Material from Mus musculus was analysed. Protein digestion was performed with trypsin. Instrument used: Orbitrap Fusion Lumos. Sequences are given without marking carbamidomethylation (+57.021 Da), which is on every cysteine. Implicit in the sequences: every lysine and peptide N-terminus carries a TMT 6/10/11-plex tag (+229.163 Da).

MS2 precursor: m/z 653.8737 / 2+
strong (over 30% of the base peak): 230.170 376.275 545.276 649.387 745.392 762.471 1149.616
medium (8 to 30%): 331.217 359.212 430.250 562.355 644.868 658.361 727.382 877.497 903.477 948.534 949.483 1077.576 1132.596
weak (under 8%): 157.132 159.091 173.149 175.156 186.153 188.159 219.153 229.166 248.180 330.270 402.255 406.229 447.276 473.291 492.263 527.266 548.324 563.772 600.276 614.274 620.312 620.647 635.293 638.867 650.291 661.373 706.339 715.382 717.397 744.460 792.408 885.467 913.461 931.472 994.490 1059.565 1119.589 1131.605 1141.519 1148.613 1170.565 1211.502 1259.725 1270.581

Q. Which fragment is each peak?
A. y1+ = 376.275 | y2+ = 562.355 | y3+ = 649.387 | y4+ = 762.471 | y5+ = 877.497 | y6+ = 948.534 | b1+ = 359.212 | b2+ = 430.250 | b3+ = 545.276 | b4+ = 658.361 | b5+ = 745.392 | b6+ = 931.472 | y4-H2O+ = 744.460 | b3-H2O+ = 527.266 | b5-H2O+ = 727.382 | b6-H2O+ = 913.461 | a1+ = 331.217 | a2+ = 402.255 | a5+ = 717.397 | a6+ = 903.477 | precursor-H2O++ = 644.868 | W immonium = 159.091 | whole tag = 230.170

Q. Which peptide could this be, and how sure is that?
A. EADLSWK
Conf.: 0.99

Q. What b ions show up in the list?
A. b1, b2, b3, b4, b5 and b6.

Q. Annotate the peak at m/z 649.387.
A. m/z 649.387 = y3+; the last 3 residues (SWK), charge 1+.

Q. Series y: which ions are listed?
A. y1, y2, y3, y4, y5 and y6.